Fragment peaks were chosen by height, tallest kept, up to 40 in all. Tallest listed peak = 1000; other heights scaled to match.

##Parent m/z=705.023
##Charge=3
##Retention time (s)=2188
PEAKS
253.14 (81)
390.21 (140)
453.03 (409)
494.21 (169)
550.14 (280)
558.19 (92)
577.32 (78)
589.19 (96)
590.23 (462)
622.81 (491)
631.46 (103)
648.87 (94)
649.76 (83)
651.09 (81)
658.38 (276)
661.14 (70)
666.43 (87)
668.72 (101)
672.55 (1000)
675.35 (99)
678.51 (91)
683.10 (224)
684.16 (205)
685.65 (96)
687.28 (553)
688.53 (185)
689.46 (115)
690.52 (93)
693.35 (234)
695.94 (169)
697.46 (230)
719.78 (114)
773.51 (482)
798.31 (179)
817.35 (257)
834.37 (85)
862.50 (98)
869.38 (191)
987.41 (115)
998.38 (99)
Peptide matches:
#1 (tmt)-INSSSVK(ac)QEATFC(cam)SQR, probability 0.99
Modifications: a TMT 6/10/11-plex tag on the N-terminus, acetylation on K7 and carbamidomethylation on C13; Chemical formula: C85[13C]4H146N25[15N]O31S; Calculated mass: 2112.0473 Da; Bonds covered: 9 of 15; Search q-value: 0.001; Protein's organism: Homo sapiens; Precursor neutral mass: 2112.047 Da
Peaks accounted for:
- 390.21: y3
- 494.21: b7^2+
- 550.14: y4
- 558.19: b8^2+
- 622.81: b9^2+
- 631.46: b4
- 648.87: y10^2+
- 658.38: b10^2+
- 697.46: y5
- 773.51: b12-18^2+
- 798.31: y6
- 817.35: b6
- 862.50: b13^2+
- 869.38: y7
- 987.41: b7
- 998.38: y8

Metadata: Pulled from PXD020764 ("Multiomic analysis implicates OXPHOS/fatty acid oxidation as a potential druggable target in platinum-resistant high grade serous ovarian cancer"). The sample was taken from Homo sapiens. Experimental condition: material: cells; health: high grade serous ovarian cancer; extract: acetyl-lysine peptide enrichment (acetylome); multiplexed conditions: cell line pairs (platinum-sensitive and resistant), carboplatin 8 h, 24 h or vehicle, plus bridge channel. Proteins were subjected to digestion with trypsin. Run on Orbitrap Fusion, fragmented with CID. MS2 resolution: low (0.5 m/z tolerance).